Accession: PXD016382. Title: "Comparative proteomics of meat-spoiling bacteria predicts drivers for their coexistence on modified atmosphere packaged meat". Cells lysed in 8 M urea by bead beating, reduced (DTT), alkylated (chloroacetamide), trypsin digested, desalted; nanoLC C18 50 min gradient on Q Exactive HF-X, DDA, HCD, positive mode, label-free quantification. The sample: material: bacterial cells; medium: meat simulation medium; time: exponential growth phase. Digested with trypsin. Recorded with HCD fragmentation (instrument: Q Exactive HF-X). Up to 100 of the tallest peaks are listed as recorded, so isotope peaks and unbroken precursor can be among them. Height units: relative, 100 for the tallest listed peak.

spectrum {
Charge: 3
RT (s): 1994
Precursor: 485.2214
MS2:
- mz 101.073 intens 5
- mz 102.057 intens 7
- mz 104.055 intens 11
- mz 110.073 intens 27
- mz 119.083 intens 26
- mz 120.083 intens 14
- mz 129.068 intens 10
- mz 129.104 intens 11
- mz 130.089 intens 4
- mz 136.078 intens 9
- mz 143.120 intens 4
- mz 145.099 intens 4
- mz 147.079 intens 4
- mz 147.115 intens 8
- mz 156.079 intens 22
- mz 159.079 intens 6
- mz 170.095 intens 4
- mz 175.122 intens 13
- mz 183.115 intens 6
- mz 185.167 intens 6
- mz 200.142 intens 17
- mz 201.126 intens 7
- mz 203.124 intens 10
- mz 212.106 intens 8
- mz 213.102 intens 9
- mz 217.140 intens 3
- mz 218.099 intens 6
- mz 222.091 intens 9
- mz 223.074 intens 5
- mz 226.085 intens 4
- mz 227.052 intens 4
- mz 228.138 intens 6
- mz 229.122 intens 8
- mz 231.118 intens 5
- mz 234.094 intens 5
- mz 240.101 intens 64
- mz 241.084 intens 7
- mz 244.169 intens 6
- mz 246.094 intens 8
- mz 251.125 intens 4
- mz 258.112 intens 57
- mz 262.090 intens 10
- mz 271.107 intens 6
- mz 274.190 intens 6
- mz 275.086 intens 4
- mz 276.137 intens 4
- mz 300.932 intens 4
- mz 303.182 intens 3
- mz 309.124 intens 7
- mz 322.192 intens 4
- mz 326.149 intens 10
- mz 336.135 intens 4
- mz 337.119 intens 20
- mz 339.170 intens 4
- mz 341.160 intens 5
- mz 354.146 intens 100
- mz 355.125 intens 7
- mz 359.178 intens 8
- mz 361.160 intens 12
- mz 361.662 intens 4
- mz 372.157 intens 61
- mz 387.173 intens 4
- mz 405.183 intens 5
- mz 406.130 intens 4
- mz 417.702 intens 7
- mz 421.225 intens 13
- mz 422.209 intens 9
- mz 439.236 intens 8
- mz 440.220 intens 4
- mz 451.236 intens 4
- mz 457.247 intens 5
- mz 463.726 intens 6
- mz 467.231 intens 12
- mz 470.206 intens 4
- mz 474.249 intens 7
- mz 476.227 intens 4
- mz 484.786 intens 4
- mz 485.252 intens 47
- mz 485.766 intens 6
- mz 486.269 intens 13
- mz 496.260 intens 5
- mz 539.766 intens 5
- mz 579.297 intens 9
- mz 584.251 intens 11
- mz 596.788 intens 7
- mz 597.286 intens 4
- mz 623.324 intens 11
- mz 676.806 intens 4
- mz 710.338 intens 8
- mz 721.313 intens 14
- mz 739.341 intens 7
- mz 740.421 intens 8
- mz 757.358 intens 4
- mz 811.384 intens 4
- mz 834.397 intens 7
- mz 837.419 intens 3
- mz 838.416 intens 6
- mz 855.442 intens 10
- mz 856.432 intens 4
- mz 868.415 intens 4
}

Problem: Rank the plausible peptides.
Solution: TC(+57.02)NMLLHNEGAGH
Certainty: 0.99
Also possible: none

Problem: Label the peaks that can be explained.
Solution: 156.079 y1; 213.102 y2; 341.160 y4; 470.206 y5; 584.251 y6; 721.313 y7; 361.160 y7++; 834.397 y8; 417.702 y8++; 474.249 y9++; 539.766 y10++; 596.788 y11++; 676.806 y12++; 262.090 b2; 234.094 a2; 102.057 immonium E; 104.055 immonium M; 110.073 immonium H; 361.662 y7++ isotope; 597.286 y11++ isotope